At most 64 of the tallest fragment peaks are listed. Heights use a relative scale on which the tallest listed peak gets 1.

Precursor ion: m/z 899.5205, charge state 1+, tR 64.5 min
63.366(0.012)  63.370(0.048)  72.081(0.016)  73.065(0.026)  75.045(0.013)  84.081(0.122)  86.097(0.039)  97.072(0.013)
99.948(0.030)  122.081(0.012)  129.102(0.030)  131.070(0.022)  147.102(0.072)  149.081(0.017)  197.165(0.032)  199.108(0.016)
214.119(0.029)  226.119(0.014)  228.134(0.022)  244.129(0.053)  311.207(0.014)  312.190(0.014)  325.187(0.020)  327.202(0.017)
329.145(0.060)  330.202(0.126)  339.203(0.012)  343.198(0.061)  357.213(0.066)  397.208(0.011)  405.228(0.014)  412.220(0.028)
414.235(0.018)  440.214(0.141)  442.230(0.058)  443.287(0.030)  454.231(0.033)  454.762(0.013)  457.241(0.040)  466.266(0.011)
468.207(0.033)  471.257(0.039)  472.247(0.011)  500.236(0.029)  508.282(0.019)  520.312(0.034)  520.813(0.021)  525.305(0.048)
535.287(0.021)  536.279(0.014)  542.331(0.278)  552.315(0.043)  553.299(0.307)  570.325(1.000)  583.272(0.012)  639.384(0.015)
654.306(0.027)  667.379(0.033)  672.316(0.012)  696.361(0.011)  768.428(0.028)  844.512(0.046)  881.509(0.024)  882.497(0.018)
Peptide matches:
1. KDVNIPTL: very strong
PTMs: none; Calculated mass: 898.5124 Da; Precursor mass error: +0.9 ppm; Bond coverage: 6 of 7; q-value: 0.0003; Protein match: Disks large-associated protein 5 (DLGAP5, Q15398); Residues: 48-55; Species: Homo sapiens; Order not fixed by the main ion series: K1-D2
Assigned peaks:
63.366(0.012) [?]  63.370(0.048) [?]  72.081(0.016) [imm(V)]  73.065(0.026) [?]  75.045(0.013) [?]  84.081(0.122) [imm(K-17)]  86.097(0.039) [imm(L/I)]  97.072(0.013) [?]
99.948(0.030) [?]  122.081(0.012) [?]  129.102(0.030) [?]  131.070(0.022) [?]  147.102(0.072) [?]  149.081(0.017) [?]  197.165(0.032) [?]  199.108(0.016) [int PT]
214.119(0.029) [int VN]  226.119(0.014) [?]  228.134(0.022) [int NI]  244.129(0.053) [b2]  311.207(0.014) [?]  312.190(0.014) [y3-18]  325.187(0.020) [int NIP]  327.202(0.017) [int VNI]
329.145(0.060) [int DVN]  330.202(0.126) [y3]  339.203(0.012) [?]  343.198(0.061) [b3]  357.213(0.066) [?]  397.208(0.011) [?]  405.228(0.014) [?]  412.220(0.028) [?]
414.235(0.018) [?]  440.214(0.141) [b4-17]  442.230(0.058) [int DVNI]  443.287(0.030) [y4]  454.231(0.033) [?]  454.762(0.013) [?]  457.241(0.040) [b4]  466.266(0.011) [?]
468.207(0.033) [?]  471.257(0.039) [?]  472.247(0.011) [?]  500.236(0.029) [?]  508.282(0.019) [?]  520.312(0.034) [?]  520.813(0.021) [?]  525.305(0.048) [?]
535.287(0.021) [?]  536.279(0.014) [?]  542.331(0.278) [a5]  552.315(0.043) [b5-18]  553.299(0.307) [b5-17]  570.325(1.000) [b5]  583.272(0.012) [?]  639.384(0.015) [a6]
654.306(0.027) [?]  667.379(0.033) [b6]  672.316(0.012) [?]  696.361(0.011) [?]  768.428(0.028) [b7]  844.512(0.046) [?]  881.509(0.024) [precursor-18]  882.497(0.018) [precursor-17]

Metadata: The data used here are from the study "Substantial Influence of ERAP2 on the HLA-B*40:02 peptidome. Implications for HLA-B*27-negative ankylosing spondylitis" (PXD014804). This sample is of Homo sapiens origin. Sample details: strain: HMy2.C1R transfected with HLA-B*40:02; material: B lymphoblastoid cells; extract: HLA class I-bound peptides (W6/32 immunoaffinity, acid elution). The samples were not digested with a protease. Mass spectrometer Q Exactive, fragmentation HCD.